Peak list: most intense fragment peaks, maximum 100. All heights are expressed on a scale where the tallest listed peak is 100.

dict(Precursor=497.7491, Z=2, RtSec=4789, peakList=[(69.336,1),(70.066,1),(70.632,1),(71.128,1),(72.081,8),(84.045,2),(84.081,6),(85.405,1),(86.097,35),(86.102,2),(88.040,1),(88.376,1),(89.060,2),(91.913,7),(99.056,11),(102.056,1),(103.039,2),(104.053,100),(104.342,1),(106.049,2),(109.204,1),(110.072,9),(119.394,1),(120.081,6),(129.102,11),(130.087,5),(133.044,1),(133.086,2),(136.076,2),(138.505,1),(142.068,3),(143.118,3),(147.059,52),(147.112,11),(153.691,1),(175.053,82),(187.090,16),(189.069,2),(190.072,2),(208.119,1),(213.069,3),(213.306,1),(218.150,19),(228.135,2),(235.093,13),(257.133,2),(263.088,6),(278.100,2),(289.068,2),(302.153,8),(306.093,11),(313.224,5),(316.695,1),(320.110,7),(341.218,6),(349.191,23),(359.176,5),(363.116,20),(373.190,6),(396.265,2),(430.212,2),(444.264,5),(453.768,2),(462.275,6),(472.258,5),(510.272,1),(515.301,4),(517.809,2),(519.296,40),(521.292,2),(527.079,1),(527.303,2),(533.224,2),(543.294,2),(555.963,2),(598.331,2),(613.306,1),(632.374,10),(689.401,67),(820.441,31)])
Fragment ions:
y1 +K: 147.112
y2 +A: 218.150
y3 +M: 349.191
y4 +L: 462.275
y5 +G: 519.296
y6 +L: 632.374
y6²⁺: 316.695
y7 +G: 689.401
y8 +M: 820.441
b1 +(+43.01)-M: 175.053
b2 +M: 306.093
b3 +G: 363.116
b5 +LG: 533.224
y1-H2O: 129.102
y1-NH3: 130.087
y4-H2O: 444.264
a1: 147.059
a2: 278.100
internal MG: 189.069
internal GLG: 228.135
internal MGL: 302.153
internal GLGL: 341.218
internal MGLG: 359.176
internal GLMA: 373.190
imm(K-NH3): 84.081
imm(L/I): 86.097
imm(M): 104.053
Top candidate: (+43.01)-MMGLGLMAK - 99%
PTMs: carbamylation on the N-terminus
Theoretical neutral mass: 993.4810 Da
Error: +2.7 ppm
Explained intensity: 77%
Bond coverage: 8 of 8
Precursor neutral mass: 993.484 Da
Order taken from the database: none

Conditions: The sample was taken from Homo sapiens. Sample details: strain: U2OS; treatment: hydroxyurea; time: 24 h; extract: His10-SUMO-2 conjugate purification (denaturing). The proteins underwent trypsin digestion. MS/MS fragmentation: HCD.